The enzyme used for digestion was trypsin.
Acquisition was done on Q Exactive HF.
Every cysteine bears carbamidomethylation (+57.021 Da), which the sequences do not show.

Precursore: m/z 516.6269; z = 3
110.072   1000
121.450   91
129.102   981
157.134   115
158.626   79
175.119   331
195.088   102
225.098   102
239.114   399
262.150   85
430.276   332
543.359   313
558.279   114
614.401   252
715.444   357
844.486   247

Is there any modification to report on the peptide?
No modification to report.

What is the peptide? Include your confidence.
HTHSIKETALAAIR (99%)

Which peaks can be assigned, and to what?
110.072 (immonium H); 239.114 (b2); 715.444 (y7); 430.276 (y4); 175.119 (y1); 543.359 (y5); 614.401 (y6); 844.486 (y8); 558.279 (b5-H2O); 225.098 (HS internal)

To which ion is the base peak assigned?
m/z 110.072 = immonium H; the immonium ion of histidine.

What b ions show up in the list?
b2.

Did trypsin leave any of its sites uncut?
No cut occurred after K6, so the count is 1.

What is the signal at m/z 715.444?
You are looking at y7 at m/z 715.444, which corresponds to the last 7 residues (TALAAIR), charge 1+.